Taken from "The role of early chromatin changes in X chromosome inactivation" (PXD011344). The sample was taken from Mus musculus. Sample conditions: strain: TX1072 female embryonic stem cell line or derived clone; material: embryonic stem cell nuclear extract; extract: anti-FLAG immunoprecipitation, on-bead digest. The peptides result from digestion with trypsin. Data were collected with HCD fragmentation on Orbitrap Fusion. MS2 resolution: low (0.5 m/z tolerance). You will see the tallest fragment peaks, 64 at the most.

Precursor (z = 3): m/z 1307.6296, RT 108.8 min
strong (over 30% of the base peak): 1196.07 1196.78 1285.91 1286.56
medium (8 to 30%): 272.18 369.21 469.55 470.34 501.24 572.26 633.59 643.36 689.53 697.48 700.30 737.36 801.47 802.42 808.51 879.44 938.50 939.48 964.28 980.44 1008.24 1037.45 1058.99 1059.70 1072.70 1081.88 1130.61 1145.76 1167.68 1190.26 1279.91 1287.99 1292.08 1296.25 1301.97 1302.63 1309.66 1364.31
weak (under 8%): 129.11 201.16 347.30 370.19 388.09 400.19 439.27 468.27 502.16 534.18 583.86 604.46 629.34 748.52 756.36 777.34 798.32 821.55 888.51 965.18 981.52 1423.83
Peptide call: VTC[Dioxidation]VVVDISKDDPEVQFSWFVDDVEVHTAQTQPR
Conf.: 0.70
Other candidates: VTCVVVDISKDDPEVQFSW[Dioxidation]FVDDVEVHTAQTQPR (0.05)
Observed mass: 3919.867 Da
Fragment assignments, assuming the first: 201.16 = b2+ | 272.18 = y2+ | 400.19 = y3+ | 501.24 = y4+ | 502.16 = y4+ M+1 | 534.18 = b5+ | 583.86 = y10++ | 629.34 = y5+ | 633.59 = y11++ or b6+ | 700.30 = y6+ | 801.47 = y7+ | 802.42 = y7+ M+1 | 938.50 = y8+ | 939.48 = y8+ M+1 | 1008.24 = y17++ | 1037.45 = y9+ | 1072.70 = y18-H2O++ | 1145.76 = y19++ | 1196.07 = y31+++ | 1301.97 = precursor-H2O+++